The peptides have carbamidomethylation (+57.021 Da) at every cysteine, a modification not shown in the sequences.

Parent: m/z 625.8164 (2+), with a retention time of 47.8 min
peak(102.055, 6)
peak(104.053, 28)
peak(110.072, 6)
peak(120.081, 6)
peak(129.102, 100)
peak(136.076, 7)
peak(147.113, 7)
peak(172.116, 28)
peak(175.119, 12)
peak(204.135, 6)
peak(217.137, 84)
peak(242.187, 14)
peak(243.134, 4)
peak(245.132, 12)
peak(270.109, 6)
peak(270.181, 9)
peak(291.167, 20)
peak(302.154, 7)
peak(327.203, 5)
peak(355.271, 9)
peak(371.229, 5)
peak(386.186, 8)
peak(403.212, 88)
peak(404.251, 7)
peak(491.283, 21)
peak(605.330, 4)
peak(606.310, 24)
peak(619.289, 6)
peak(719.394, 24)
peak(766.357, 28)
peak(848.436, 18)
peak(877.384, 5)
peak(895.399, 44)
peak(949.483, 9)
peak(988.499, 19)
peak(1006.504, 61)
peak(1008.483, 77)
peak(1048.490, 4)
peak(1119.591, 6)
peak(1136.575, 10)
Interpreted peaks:
- 102.06: Imm-E
- 104.05: Imm-M
- 129.10: y(1)-H2O
- 147.11: y(1)
- 204.14: y(2)
- 217.14: a(2)
- 243.13: internal-EI
- 245.13: b(2)
- 291.17: y(3)
- 302.15: b(3)
- 404.25: y(4)
- 491.28: y(5)
- 606.31: y(6)
- 719.39: y(7)
- 848.44: y(8)
- 949.48: y(9)
- 988.50: y(10)-H2O
- 1006.50: y(10)
- 1119.59: y(11)
Ranking:
1. MLGTEIDSLSGK - 0.90
Molecular formula: C52H91N13O20S; Calculated monoisotopic mass: 1249.6224 Da; Explained intensity: 55%; Bond coverage: 11 of 11; Measured neutral mass: 1249.618 Da; Order not shown by the fragments: none

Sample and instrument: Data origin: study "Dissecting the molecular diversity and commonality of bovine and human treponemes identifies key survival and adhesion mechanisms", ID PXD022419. The sample: organism: Treponema phagedenis; material: cell pellet. Digestion of the proteins employed trypsin. The measurements were made on Q Exactive.